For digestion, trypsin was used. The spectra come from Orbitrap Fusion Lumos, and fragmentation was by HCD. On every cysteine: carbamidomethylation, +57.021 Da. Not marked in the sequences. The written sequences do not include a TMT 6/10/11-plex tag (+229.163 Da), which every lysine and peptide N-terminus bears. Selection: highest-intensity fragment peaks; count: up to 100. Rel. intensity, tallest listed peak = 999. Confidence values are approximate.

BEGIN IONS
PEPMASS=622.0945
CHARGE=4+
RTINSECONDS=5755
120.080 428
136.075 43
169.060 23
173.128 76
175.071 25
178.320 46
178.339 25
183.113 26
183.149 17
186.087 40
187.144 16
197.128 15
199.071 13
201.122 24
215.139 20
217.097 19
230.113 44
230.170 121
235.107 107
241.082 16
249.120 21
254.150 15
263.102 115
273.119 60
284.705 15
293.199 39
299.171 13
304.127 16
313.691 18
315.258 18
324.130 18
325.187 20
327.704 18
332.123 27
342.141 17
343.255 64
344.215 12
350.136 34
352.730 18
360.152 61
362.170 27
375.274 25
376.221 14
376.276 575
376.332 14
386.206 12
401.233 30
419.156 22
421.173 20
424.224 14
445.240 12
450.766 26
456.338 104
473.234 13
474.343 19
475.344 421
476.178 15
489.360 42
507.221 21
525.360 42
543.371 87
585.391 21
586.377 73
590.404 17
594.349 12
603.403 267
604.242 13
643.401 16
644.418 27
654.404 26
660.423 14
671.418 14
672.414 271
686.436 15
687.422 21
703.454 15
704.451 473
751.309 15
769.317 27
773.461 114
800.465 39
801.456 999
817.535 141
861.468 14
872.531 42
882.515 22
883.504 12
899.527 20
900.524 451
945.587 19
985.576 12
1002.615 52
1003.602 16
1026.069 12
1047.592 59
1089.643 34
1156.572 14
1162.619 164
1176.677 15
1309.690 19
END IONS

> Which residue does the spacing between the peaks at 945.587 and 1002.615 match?
The gap comes to 57.028. The residue that fits is glycine (G), residue mass 57.021.

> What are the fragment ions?
120.08: imm F | 173.13: internal-LS-CO | 175.07: internal-SS | 183.11: internal-LS-H2O | 186.09: internal-GQ | 187.14: internal-IT-CO | 197.13: internal-IT-H2O | 201.12: internal-LS | 215.14: internal-IT | 217.10: internal-FS-H2O | 230.11: internal-TQ | 230.17: intact tag | 235.11: internal-FS | 263.10: internal-FD | 273.12: internal-SGQ | 299.17: internal-GQI | 315.26: a1 | 332.12: internal-DFS-H2O | 343.26: b1 | 344.22: y4-NH3++ | 350.14: internal-DFS | 352.73: y4++ | 360.15: internal-SSGQ | 362.17: internal-VFD | 376.28: y1 | 386.21: internal-SGQI | 456.34: b2 | 475.34: y2 | 525.36: b3-H2O | 543.37: b3 | 585.39: y3-H2O | 586.38: y3-NH3 | 603.40: y3 | 644.42: a4 | 654.40: b4-H2O | 672.41: b4 | 686.44: y4-H2O | 687.42: y4-NH3 | 704.45: y4 | 773.46: a5 | 801.46: b5 | 817.54: y5 | 872.53: a6 | 882.52: b6-H2O | 900.52: b6 | 945.59: y6 | 1002.62: y7 | 1047.59: b7 | 1089.64: y8 | 1162.62: b8 | 1176.68: y9 | 1309.69: b9

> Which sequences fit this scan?
LLSEEVFDFSSGQITQVK - almost certain, 99%

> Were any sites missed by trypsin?
Zero.

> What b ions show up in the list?
b1, b2, b3, b4, b5, b6, b7, b8 and b9.

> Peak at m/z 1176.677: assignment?
At m/z 1176.677: y9, corresponding to the last 9 residues (SSGQITQVK), charge 1+.